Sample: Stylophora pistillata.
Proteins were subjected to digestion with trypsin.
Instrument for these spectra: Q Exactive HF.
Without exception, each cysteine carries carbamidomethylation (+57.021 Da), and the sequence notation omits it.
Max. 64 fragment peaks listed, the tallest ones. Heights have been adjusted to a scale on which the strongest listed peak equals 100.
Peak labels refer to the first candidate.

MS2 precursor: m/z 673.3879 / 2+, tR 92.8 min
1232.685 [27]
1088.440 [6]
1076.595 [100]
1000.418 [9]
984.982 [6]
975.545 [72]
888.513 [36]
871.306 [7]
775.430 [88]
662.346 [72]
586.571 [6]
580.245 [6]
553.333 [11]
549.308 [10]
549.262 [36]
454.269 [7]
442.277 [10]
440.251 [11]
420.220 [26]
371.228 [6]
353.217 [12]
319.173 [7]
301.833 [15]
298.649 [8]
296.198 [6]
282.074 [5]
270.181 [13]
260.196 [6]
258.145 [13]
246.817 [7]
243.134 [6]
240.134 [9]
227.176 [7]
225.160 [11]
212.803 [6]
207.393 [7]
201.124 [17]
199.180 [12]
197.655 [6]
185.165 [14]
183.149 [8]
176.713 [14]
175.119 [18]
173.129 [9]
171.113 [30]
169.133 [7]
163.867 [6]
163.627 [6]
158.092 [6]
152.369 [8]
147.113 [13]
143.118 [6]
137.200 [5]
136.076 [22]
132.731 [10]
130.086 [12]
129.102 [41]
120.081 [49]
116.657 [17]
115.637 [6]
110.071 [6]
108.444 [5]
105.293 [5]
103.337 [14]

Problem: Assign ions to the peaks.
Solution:
- y1, 175.119
- y3, 319.173
- y4, 420.220
- y5, 549.262
- y6, 662.346
- y7, 775.430
- y8, 888.513
- y9, 975.545
- y10, 1076.595
- y12, 1232.685
- b2, 171.113
- b3, 270.181
- b4, 371.228
- y1-NH3, 158.092
- b4-H2O, 353.217
- b5-H2O, 440.251
- b6-H2O, 553.333
- a2, 143.118
- internal-VT-CO, 173.129
- internal-LL-CO, 199.180
- internal-VT, 201.124
- internal-LL, 227.176
- internal-GVT-H2O, 240.134
- internal-LE, 243.134
- internal-GVT, 258.145

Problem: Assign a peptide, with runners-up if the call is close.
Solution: IGVTSLLLETGSR - almost certain, 99%